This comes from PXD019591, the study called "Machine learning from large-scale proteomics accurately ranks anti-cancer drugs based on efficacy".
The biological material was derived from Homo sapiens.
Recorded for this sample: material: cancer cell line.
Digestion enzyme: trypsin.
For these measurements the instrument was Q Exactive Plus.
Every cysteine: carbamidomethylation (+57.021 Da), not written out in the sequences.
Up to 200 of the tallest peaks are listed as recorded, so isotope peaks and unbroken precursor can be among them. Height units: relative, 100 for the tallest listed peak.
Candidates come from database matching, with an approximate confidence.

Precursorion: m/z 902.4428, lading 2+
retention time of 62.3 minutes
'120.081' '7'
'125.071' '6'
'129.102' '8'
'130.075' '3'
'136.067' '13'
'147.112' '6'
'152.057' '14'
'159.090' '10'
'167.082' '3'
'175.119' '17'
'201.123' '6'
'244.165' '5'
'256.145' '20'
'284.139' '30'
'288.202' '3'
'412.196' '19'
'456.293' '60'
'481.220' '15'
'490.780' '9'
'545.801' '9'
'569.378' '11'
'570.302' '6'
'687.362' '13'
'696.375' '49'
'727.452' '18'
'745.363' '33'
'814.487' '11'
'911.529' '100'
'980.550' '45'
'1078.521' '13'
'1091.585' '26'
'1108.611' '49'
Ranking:
#1 ISNPWQS[Phospho]PSGTLPALR, 99%
Mods: phosphorylation on S7
Elemental formula: C77H123N22O26P
Precursor mass error: -0.3 ppm
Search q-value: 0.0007
Taxon: Homo sapiens
Measured neutral mass: 1802.871 Da
Peak assignments:
- 175.119: y1
- 288.202: y2
- 456.293: y4
- 569.378: y5
- 727.452: y7
- 814.487: y8
- 911.529: y9
- 1078.521: y10
- 745.363: y13²⁺
- 201.123: b2
- 980.550: y10-H3PO4
- 490.780: y10-H3PO4²⁺
- 1108.611: y11-H3PO4
- 696.375: y13-H3PO4²⁺
- 256.145: int. PW-CO
- 284.139: int. PW
- 412.196: int. PWQ
- 159.090: W immonium